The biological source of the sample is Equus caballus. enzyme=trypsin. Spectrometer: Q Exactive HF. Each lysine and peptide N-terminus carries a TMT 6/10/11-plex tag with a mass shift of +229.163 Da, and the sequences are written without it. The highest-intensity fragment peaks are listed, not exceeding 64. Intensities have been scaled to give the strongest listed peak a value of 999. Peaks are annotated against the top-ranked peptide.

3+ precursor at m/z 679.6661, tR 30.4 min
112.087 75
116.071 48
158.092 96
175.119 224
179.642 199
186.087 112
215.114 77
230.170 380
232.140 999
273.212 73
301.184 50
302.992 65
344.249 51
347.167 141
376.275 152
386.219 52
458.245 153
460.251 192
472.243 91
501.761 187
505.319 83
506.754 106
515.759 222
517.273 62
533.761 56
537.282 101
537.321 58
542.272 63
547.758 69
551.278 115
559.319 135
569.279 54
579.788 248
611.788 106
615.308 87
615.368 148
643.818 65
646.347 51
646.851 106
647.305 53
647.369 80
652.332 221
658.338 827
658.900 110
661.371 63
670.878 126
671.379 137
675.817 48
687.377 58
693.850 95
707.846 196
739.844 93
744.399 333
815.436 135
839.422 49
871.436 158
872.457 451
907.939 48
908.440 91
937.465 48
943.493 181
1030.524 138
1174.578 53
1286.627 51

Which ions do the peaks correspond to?
112.087: R-NH3 immonium, 158.092: y1-NH3+, 175.119: y1+, 186.087: internal-GQ, 215.114: y2-NH3+, 230.170: whole tag, 232.140: y2+, 347.167: y3+, 460.251: y4+, 547.758: b9++, 559.319: y5+, 611.788: b11++, 647.305: b12++, 658.338: precursor-CH4SO+++, 675.817: b13++, 687.377: y6+, 739.844: b14++, 744.399: y7+, 815.436: y8+, 872.457: y9+, 943.493: y10+, 1030.524: y11+, 1174.578: y13+, 1286.627: b13-CH4SO+

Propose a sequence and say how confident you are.
RM(ox)GEGSGSSAGAGQVLDGR
Assignment confidence: very strong